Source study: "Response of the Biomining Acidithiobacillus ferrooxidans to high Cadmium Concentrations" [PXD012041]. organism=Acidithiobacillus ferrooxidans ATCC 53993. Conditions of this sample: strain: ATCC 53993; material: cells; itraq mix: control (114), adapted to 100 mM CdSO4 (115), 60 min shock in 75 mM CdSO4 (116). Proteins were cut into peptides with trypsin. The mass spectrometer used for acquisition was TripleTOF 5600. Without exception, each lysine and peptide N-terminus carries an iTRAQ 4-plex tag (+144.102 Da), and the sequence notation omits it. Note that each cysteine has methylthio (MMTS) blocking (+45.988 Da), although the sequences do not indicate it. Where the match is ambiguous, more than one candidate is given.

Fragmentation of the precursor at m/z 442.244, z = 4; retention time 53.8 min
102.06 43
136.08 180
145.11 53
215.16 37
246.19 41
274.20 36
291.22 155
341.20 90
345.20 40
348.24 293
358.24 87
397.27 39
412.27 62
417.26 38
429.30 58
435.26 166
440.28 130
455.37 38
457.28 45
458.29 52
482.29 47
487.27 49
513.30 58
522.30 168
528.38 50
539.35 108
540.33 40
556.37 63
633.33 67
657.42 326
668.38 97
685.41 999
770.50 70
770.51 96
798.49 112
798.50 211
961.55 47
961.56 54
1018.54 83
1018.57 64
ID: GRVVEIYGPESSGK (0.99)
Formula: C72[13C]6H128N20[15N]2O24
Monoisotopic mass: 1764.9614 Da
Bonds covered: 10 of 13
From protein: Protein RecA (recA, B5EQ47)
Taxon: Acidithiobacillus ferrooxidans
Matched peaks: imm(Y) = 136.08, cleaved tag = 145.11, y1 = 291.22, b2-NH3 = 341.20, y2 = 348.24, b2 = 358.24, y3-H2O = 417.26, a3 = 429.30, y3 = 435.26, b3-NH3 = 440.28, y4 = 522.30, b4-NH3 = 539.35, b4 = 556.37, y5-H2O = 633.33, b5-NH3 = 668.38, b5 = 685.41, a6 = 770.50, b6 = 798.49, b7 = 961.56, b8 = 1018.57